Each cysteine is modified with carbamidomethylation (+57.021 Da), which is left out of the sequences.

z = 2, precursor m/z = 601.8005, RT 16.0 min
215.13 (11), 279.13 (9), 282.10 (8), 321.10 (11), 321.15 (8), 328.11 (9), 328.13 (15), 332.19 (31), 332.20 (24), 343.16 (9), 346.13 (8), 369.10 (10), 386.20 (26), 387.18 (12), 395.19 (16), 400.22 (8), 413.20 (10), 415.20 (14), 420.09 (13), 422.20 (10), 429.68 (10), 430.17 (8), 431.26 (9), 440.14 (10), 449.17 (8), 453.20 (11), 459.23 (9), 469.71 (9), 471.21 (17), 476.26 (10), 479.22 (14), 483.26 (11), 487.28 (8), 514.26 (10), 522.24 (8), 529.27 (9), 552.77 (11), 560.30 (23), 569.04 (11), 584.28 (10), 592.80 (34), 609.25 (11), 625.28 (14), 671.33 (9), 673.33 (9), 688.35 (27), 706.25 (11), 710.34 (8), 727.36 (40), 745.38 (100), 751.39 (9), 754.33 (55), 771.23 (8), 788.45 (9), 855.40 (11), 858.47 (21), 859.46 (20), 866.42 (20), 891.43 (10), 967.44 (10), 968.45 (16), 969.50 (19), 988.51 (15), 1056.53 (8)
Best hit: QSELGQEVNAK (confident, 99%)
Calculated monoisotopic mass: 1201.5939 Da; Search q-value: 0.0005; From protein: Apolipoprotein A-IV (LOC116047179, A0A8C9X325); Order not shown by the fragments: Q1-E3, N9-K11
Ion assignments: 328.11 b3-NH3, 332.20 y3, 431.26 y4, 560.30 y5, 592.80 p-H2O++, 625.28 b6-H2O, 671.33 y6-NH3, 688.35 y6, 727.36 y7-H2O, 745.38 y7, 754.33 b7-H2O, 858.47 y8, 967.44 b9-H2O, 968.45 b9-NH3, 969.50 y9-H2O, 1056.53 y10-H2O

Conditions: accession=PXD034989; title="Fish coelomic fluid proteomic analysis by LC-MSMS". The protease here was trypsin. Data acquired on timsTOF Pro.